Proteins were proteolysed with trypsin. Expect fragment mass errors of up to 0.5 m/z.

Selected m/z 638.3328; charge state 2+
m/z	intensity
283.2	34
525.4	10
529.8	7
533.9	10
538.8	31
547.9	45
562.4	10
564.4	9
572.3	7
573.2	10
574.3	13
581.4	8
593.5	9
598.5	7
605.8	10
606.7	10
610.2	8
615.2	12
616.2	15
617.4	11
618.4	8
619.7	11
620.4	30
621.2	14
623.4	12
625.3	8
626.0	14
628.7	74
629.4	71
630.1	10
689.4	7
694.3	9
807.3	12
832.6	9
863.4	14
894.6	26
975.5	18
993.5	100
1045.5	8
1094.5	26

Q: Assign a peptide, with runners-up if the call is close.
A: IGELGSHLSVTY (confidence 0.99)

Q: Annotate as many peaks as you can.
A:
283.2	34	y2
525.4	10	none
529.8	7	none
533.9	10	none
538.8	31	none
547.9	45	b11++
562.4	10	none
564.4	9	y5-H2O
572.3	7	none
573.2	10	none
574.3	13	none
581.4	8	none
593.5	9	none
598.5	7	none
605.8	10	none
606.7	10	none
610.2	8	none
615.2	12	none
616.2	15	none
617.4	11	none
618.4	8	none
619.7	11	none
620.4	30	none
621.2	14	none
623.4	12	none
625.3	8	none
626.0	14	none
628.7	74	none
629.4	71	p-H2O++
630.1	10	none
689.4	7	none
694.3	9	b7
807.3	12	b8
832.6	9	none
863.4	14	y8
894.6	26	b9
975.5	18	b10-H2O
993.5	100	b10
1045.5	8	none
1094.5	26	b11

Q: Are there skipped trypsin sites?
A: No.

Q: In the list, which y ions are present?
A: y2 and y8.